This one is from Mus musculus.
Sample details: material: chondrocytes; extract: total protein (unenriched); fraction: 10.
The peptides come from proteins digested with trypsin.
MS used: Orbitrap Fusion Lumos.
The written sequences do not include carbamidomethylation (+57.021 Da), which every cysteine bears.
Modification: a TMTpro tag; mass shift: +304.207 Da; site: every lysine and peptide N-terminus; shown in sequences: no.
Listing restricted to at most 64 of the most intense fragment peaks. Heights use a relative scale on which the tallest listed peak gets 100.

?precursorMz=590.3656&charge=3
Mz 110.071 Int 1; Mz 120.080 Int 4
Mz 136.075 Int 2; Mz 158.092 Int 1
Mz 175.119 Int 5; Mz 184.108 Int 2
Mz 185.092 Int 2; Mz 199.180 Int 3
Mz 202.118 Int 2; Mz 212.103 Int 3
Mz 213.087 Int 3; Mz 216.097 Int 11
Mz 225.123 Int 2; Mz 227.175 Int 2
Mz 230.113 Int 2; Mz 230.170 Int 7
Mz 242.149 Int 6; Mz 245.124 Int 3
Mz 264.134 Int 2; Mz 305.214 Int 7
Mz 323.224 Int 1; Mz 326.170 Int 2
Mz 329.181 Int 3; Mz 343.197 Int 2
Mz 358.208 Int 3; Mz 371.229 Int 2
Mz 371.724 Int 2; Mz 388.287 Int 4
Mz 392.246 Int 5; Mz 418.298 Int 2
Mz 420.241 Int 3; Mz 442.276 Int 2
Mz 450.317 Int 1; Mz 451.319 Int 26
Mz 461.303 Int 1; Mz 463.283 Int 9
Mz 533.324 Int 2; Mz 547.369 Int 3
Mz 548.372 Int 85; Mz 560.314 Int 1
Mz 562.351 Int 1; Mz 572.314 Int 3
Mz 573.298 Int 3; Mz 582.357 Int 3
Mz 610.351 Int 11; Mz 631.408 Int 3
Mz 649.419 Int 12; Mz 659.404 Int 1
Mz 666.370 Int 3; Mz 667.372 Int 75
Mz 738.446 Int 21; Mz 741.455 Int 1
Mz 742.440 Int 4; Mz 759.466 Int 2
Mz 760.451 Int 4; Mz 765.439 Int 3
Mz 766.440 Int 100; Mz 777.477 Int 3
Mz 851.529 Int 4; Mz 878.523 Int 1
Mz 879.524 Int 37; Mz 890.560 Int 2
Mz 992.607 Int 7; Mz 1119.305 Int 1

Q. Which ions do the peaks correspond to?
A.
451.319 y1
548.372 y2
649.419 y3
777.477 y4
890.560 y5
392.246 b1
463.283 b2
610.351 b3
667.372 b4
766.440 b5
879.524 b6
992.607 b7
631.408 y3-H2O
759.466 y4-H2O
760.451 y4-NH3
582.357 a3
738.446 a5
851.529 a6
199.180 int. IL-CO
202.118 int. QT-CO
212.103 int. QT-H2O
227.175 int. IL
230.113 int. QT
242.149 int. LQ
343.197 int. LQT
120.080 imm. F
305.214 tag ion

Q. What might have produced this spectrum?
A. SAFGVILQTPK
Conf.: 0.99